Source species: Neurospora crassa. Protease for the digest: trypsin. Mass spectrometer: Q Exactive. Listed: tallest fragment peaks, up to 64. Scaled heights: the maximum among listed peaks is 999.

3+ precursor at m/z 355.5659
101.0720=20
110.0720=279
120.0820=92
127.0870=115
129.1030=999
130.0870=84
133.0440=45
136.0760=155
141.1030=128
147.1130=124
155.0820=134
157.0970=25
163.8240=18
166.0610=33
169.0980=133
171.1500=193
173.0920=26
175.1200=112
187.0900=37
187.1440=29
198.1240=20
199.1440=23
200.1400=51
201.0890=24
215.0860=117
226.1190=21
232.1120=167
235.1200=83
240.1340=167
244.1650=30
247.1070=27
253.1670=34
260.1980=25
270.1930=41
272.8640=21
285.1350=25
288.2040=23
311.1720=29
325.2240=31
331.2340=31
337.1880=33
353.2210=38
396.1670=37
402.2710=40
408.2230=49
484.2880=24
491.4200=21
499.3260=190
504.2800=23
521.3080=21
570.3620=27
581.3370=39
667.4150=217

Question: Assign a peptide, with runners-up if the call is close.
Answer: VVAKPAPAALK
How sure: high

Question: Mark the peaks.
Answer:
y1-H2O 129.1030
y7 667.4150
a2 171.1500
y5 499.3260
int APA 240.1340
y1 147.1130
y1-NH3 130.0870
int PAPAA 408.2230
y4 402.2710
int PAAL 353.2210
int PAPA 337.1880
y3 331.2340
int APAA 311.1720
y6 570.3620
y2 260.1980
b2 199.1440
int PAPAAL 521.3080

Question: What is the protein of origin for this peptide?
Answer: GYF domain-containing protein (NCU09657, Q7S266), residues 1358 to 1368.

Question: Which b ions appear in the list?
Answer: b2.